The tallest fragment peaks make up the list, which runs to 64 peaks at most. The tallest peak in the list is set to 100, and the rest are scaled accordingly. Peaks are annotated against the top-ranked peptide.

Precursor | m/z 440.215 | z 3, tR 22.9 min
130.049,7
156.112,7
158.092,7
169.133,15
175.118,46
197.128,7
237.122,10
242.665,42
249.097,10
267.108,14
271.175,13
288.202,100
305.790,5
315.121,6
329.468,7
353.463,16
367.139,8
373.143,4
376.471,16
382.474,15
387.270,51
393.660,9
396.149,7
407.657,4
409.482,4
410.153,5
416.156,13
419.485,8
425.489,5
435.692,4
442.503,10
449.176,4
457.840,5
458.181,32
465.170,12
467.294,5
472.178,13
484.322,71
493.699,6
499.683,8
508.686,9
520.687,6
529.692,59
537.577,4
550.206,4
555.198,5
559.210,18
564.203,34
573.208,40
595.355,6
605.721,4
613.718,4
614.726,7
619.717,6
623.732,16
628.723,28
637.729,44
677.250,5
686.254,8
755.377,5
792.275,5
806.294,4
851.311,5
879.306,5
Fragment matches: y1 +R = 175.118; y7 = 755.377; y1-NH3 = 158.092; a2 = 237.122
Best candidate: TYEAVGTHEGVR 60%
Neutral mass: 1317.623 Da

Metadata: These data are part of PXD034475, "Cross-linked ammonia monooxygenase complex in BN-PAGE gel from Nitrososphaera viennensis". Organism of origin: Nitrososphaera viennensis EN76. Experimental condition: strain: EN76; material: membrane protein complex (ammonia monooxygenase band); treatment: DSSO cross-linking; medium: freshwater medium with ammonium chloride and pyruvate, continuous culture; extract: DDM membrane extract, BN-PAGE band 7. Enzyme used for proteolysis: trypsin. Setup: Q Exactive HF, HCD.